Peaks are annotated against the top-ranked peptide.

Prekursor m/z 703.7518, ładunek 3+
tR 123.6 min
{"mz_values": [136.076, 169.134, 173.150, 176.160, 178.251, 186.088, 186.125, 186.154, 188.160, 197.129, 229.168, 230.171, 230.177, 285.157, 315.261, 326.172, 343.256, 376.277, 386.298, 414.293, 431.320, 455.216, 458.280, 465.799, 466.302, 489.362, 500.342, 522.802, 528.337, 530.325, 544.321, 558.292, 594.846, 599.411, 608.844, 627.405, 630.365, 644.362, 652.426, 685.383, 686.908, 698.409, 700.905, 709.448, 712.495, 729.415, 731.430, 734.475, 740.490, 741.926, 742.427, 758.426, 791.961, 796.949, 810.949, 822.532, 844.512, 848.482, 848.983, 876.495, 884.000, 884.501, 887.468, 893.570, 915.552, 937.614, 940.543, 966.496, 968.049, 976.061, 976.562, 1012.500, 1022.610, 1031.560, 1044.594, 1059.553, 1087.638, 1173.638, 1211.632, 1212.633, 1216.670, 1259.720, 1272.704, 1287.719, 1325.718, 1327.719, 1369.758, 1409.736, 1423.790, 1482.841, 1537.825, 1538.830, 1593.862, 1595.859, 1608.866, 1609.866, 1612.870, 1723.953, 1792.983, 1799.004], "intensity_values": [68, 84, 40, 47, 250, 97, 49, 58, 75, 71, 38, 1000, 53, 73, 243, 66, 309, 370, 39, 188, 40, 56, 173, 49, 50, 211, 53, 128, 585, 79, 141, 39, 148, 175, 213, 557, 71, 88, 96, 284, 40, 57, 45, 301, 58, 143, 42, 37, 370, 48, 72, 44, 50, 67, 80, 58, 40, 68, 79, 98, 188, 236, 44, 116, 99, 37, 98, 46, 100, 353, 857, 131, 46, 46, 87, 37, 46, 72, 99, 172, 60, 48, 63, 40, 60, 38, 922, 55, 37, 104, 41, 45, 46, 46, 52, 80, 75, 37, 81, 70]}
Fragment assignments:
y1: 376.277
y2: 489.362
y3: 652.426
y4: 709.448
y5: 822.532
y6: 893.570
y7: 1022.610
y8: 1173.638
y9: 1272.704
y10: 1369.758
y10^2: 685.383
y11: 1482.841
y11^2: 741.926
y13^2: 848.482
y14^2: 884.000
b1: 343.256
b2: 414.293
b3: 528.337
b4: 627.405
b5: 740.490
b8: 1087.638
b9: 1216.670
b10: 1287.719
a1: 315.261
a2: 386.298
a3: 500.342
a4: 599.411
a5: 712.495
a10: 1259.720
PV-CO internal: 169.134
AN internal: 186.088
PV internal: 197.129
ANV internal: 285.157
imm(Y): 136.076
whole tag: 230.171
y11^2 13C: 742.427
y13^2 13C: 848.983
y14^2 13C: 884.501
Call: [+229.1629]-LANVIPVEEALGYLK[+229.1629] + a sodium ion in place of a proton (+21.982 Da) (site open)
Conf.: good, 90%
Next best: nothing close
Protein: Pyruvate:ferredoxin oxidoreductase (Dhaf_0054, B8FY18)
Location: 567-581
Taxon: Desulfitobacterium hafniense
Precursor neutral mass: 2108.234 Da

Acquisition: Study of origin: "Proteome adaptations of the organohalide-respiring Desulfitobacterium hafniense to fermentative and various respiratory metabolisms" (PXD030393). The sample analysed here came from Desulfitobacterium hafniense DCB-2. Experimental condition: strain: DCB-2; material: cells; extract: OFF-Gel peptide fraction; fraction: 02. The peptides result from digestion with trypsin. Spectra were acquired by HCD fragmentation; the instrument was Orbitrap Fusion Lumos.